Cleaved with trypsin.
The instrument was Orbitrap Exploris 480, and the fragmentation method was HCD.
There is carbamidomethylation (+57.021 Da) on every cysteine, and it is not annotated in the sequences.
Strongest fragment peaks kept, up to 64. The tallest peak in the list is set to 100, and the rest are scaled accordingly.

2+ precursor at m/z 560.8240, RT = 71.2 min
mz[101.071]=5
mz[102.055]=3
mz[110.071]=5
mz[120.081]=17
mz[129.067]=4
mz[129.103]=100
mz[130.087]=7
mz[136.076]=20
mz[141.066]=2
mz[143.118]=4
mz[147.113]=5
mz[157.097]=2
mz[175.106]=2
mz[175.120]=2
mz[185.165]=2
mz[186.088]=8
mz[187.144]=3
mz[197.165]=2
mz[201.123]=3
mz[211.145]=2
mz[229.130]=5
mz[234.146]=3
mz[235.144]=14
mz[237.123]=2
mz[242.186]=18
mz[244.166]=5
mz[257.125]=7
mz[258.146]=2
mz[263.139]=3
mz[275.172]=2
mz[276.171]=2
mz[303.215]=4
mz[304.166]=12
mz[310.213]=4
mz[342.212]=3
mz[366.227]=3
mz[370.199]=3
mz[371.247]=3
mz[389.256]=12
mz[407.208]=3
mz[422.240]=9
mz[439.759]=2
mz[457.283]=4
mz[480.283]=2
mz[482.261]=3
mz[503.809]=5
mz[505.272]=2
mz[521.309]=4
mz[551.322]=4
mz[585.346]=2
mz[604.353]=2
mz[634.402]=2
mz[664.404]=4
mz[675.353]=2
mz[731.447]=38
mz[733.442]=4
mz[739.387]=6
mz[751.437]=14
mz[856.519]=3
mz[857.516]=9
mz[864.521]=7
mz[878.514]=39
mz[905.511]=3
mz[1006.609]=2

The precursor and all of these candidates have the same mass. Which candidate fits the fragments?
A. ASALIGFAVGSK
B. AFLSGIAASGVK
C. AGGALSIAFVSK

Best fit: C

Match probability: 0.99
Peak assignments: y1 (147.11), y2 (234.15), y4 (480.28), y5 (551.32), y6 (664.40), y7 (751.44), y8 (864.52), b2 (129.07), b3 (186.09), b4 (257.13), y1-H2O (129.10), y1-NH3 (130.09), a2 (101.07), a4 (229.13), immonium F (120.08)